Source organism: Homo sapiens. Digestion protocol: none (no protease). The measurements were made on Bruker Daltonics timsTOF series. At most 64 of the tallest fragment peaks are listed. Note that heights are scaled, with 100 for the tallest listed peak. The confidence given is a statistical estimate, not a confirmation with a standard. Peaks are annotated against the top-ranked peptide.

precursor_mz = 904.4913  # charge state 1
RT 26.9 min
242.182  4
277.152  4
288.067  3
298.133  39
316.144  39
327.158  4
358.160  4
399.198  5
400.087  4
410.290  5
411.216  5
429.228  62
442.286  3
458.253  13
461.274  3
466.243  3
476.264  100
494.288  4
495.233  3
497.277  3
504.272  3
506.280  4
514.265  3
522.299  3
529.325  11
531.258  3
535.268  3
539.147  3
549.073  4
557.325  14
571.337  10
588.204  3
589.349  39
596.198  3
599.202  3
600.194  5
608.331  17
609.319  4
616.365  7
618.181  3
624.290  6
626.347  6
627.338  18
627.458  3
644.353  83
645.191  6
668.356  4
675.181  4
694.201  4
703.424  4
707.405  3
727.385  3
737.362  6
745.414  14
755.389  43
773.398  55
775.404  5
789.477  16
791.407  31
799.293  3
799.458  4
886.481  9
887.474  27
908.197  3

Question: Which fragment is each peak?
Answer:
  476.264 y4
  644.353 b6
  429.228 b4
  773.398 b7
  755.389 b7-H2O
  316.144 b3
  589.349 y5
  887.474 prec-NH3
  627.338 b6-NH3
  789.477 y7
  557.325 b5
  458.253 y4-H2O
  529.325 a5
  571.337 y5-H2O
  886.481 prec-H2O
  616.365 a6
  626.347 b6-H2O
  411.216 b4-H2O
  242.182 internal LK

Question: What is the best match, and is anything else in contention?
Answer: DSILKSEL - confident

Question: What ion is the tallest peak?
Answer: The signal at m/z 476.264 corresponds to y4, namely the last 4 residues (KSEL), charge 1+.

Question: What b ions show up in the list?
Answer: b3, b4, b5, b6 and b7.

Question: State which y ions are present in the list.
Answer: y4, y5 and y7.

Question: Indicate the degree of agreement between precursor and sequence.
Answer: The m/z should be 904.4986 in theory, so the error is -8.1 ppm.